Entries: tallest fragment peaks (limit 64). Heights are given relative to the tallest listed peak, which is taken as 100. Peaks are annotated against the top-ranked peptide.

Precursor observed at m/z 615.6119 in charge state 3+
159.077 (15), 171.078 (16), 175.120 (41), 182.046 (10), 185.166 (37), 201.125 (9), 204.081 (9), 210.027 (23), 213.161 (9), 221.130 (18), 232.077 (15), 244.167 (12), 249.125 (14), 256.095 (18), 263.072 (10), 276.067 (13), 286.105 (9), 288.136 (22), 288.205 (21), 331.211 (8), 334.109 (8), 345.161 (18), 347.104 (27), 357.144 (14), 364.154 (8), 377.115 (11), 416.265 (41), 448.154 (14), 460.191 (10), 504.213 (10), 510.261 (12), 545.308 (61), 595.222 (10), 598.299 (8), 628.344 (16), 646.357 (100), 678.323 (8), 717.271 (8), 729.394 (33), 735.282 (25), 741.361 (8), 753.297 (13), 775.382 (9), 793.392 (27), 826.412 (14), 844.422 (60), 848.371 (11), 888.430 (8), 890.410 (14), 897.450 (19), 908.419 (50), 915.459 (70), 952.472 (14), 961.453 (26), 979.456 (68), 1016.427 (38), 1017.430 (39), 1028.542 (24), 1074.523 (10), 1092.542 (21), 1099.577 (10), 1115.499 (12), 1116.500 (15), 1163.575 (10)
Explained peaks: y(1) at 175.120 | y(2) at 288.205 | y(3) at 416.265 | y(4) at 545.308 | y(5) at 646.357 | y(6) at 793.392 | y(7) at 908.419 | y(8) at 979.456 | y(9) at 1092.542 | y(10) at 1163.575 | b(2) at 159.077 | b(7) at 753.297 | y(5)-H2O at 628.344 | y(6)-CH4SO at 729.394 | y(6)-H2O at 775.382 | y(7)-CH4SO at 844.422 | y(7)-H2O at 890.410 | y(8)-CH4SO at 915.459 | y(8)-H2O at 961.453 | y(9)-CH4SO at 1028.542 | y(9)-H2O at 1074.523 | y(10)-CH4SO at 1099.577 | b(3)-H2O at 288.136 | b(5)-H2O at 504.213 | b(7)-H2O at 735.282 | b(8)-H2O at 848.371 | internal-C[Carbamidomethyl]A-CO at 204.081 | internal-TF-CO at 221.130 | internal-C[Carbamidomethyl]A at 232.077 | internal-TF at 249.125 | internal-N[Deamidated]M[Oxidation] at 263.072 | internal-DC[Carbamidomethyl] at 276.067 | internal-AN[Deamidated]M[Oxidation] at 334.109 | internal-C[Carbamidomethyl]AL at 345.161 | internal-DC[Carbamidomethyl]A at 347.104 | internal-FTD at 364.154 | internal-TDC[Carbamidomethyl] at 377.115 | internal-TDC[Carbamidomethyl]A at 448.154 | internal-DC[Carbamidomethyl]AL at 460.191
Shortlist:
  GTFTDC[Carbamidomethyl]ALAN[Deamidated]M[Oxidation]TEQIR (confidence 0.99)
PTMs: carbamidomethylation on C6, deamidation on N10 and oxidation on M11
Error: +3.2 ppm
Matched intensity: 72%
Cleavages seen: 11 of 15
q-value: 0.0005
From protein: Collagen alpha-2(VI) chain (COL6A2, P12110)
Location: 131-146
Protein's organism: Homo sapiens
Measured neutral mass: 1843.814 Da
Residues the ladder does not order: G1-T2, F3-C6

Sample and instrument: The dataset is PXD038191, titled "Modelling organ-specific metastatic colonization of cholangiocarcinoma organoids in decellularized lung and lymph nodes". The analysed material came from Homo sapiens. Conditions of this sample: material: decellularized lung tissue. Proteolysis was carried out with trypsin. Instrument: Orbitrap Fusion Lumos; fragmentation: HCD.